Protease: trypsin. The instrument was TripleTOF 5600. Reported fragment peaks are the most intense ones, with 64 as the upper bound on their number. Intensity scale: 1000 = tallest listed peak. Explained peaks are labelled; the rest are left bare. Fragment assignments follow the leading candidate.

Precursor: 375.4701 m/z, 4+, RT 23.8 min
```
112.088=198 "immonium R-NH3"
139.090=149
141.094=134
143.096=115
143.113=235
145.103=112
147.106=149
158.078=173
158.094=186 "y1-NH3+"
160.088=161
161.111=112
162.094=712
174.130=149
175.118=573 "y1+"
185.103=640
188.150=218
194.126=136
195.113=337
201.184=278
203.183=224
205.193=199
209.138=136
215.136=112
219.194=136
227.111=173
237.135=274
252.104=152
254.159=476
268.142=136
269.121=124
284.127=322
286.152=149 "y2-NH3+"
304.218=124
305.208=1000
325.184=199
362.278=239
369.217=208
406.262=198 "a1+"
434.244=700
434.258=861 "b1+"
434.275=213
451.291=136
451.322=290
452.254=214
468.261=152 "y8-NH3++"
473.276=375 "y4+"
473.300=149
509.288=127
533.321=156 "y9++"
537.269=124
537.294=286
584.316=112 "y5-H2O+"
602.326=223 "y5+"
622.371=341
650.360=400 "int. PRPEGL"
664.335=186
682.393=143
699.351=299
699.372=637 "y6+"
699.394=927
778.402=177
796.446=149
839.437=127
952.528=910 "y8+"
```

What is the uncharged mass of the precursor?
By the relation M = (m/z − 1.00728) × 4, M is 1497.851 Da.

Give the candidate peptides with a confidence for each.
[iTRAQ8plex]-ELPRPEGLQR (confidence 99%)

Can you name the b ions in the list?
b1.

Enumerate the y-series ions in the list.
y1, y4, y5, y6, y8 and y9.

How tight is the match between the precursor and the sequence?
Error in ppm: -3.8 (calculated m/z 375.4715).